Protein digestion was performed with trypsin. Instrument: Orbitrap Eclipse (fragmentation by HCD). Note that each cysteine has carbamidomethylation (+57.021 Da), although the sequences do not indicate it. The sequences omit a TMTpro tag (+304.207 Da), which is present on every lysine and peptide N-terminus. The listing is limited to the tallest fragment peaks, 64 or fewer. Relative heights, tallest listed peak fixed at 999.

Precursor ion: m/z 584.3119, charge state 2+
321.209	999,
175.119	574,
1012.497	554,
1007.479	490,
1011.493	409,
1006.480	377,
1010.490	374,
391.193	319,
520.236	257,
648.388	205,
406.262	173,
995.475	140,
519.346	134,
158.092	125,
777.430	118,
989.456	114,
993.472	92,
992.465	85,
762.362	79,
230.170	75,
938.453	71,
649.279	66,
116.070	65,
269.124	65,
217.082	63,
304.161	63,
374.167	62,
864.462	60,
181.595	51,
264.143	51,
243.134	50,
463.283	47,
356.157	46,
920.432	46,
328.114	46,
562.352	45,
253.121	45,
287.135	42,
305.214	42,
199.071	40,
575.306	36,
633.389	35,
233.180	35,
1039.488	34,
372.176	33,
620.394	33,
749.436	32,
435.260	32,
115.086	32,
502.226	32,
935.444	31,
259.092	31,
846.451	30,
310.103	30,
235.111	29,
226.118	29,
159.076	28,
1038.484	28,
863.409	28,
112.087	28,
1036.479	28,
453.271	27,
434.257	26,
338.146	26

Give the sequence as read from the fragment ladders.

Precursor: m/z 584.3119; charge: 2+; neutral mass: 1166.609 Da.

Reading the y ions from the C-terminus, with water plus a proton (19.018) as the start:
y1 175.119: +156.101 = R
y2 304.161: +129.042 = E
y3 391.193: +87.032 = S
y4 520.236: +129.043 = E
y5 649.279: +129.043 = E
y6 762.362: +113.083 = L/I
Going from the last y ion to the whole peptide (MH+): 405.25 = T with the terminal +304.21

The b ladder begins at 1.007 (a proton) and is read from the N-terminus:
b1 406.262: +405.255 = T with the terminal +304.21
b2 519.346: +113.084 = L/I
b3 648.388: +129.042 = E
b4 777.430: +129.042 = E
b5 864.462: +87.032 = S
Mass difference, last b ion to MH+ minus H2O: 285.14 = maybe E + R, or V + W; order not shown

Sequence matched: TIEESER (theoretical mass 1166.610 Da). Caveat: nothing in these steps tells L from I.

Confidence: 99%
Identified fragments: 175.119 (y1), 391.193 (y3), 520.236 (y4), 648.388 (b3), 406.262 (b1), 519.346 (b2), 158.092 (y1-NH3), 777.430 (b4), 762.362 (y6), 649.279 (y5), 304.161 (y2), 374.167 (y3-NH3), 864.462 (b5), 287.135 (y2-NH3), 305.214 (intact tag), 575.306 (prec-H2O 2+), 372.176 (int. IEE), 620.394 (a3), 749.436 (a4), 502.226 (y4-H2O), 846.451 (b5-H2O), 112.087 (immonium R-NH3)